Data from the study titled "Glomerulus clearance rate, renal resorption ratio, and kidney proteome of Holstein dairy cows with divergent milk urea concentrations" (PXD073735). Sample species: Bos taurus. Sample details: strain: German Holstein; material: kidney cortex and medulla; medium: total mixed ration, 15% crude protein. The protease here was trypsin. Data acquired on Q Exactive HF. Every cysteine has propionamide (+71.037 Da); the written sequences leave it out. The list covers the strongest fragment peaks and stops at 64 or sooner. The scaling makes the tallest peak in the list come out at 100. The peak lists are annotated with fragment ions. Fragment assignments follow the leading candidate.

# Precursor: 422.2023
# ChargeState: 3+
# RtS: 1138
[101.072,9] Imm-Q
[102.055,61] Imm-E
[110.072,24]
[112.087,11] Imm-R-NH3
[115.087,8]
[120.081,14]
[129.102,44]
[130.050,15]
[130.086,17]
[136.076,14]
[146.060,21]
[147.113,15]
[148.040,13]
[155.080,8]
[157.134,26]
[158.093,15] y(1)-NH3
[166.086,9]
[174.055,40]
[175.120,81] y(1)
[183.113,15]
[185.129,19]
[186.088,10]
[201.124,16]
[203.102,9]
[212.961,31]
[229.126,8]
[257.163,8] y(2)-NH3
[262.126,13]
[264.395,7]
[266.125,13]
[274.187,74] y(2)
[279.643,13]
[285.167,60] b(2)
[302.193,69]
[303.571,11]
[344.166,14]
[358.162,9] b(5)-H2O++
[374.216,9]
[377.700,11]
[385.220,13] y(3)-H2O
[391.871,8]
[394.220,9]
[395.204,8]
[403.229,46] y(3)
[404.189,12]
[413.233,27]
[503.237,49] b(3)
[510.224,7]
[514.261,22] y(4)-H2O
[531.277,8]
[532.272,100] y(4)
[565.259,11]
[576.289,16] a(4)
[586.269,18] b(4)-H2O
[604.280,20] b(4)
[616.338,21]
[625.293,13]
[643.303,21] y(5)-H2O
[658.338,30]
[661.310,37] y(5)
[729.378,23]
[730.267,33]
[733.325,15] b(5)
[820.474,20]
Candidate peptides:
  RQW(+31.99)TEEEVR [0.90]
Modified residues: dioxidation on W3
Elemental formula: C52H81N17O20
Precursor mass error: +0.5 ppm
Explained intensity: 47%
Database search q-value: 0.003
From protein: Dipeptidase 1 (DPEP1, Q3SZM7)
Taxon: Bos taurus
Neutral mass: 1263.585 Da